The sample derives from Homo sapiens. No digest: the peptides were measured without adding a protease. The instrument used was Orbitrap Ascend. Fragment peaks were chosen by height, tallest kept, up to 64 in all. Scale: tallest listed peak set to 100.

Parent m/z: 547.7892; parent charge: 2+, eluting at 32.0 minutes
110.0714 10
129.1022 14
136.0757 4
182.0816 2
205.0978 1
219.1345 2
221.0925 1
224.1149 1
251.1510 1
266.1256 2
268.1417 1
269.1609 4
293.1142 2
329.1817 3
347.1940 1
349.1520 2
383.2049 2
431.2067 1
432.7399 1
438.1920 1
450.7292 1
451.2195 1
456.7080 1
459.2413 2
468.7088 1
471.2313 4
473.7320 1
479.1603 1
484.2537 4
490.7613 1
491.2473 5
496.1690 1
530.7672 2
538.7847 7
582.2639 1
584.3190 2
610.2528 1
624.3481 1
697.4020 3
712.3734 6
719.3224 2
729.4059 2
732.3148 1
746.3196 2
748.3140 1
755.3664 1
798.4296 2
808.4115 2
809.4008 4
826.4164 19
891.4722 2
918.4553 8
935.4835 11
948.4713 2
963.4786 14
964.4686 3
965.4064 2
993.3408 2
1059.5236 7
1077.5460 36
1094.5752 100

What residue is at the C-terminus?
Leucine or isoleucine [L/I].

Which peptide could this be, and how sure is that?
* QRADLQNHL - secure

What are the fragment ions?
269.1609,y2
383.2049,y3
624.3481,y5
471.2313,b4
584.3190,b5
712.3734,b6
826.4164,b7
963.4786,b8
251.1510,y2-18
268.1417,b2-17
808.4115,b7-18
473.7320,b8-17(2+)
935.4835,a8
538.7847,precursor-18(2+)
1094.5752,precursor
110.0714,immonium H

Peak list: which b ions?
b4, b5, b6, b7 and b8.

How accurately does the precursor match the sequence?
The error is +0.9 ppm relative to the theoretical m/z of 547.7887.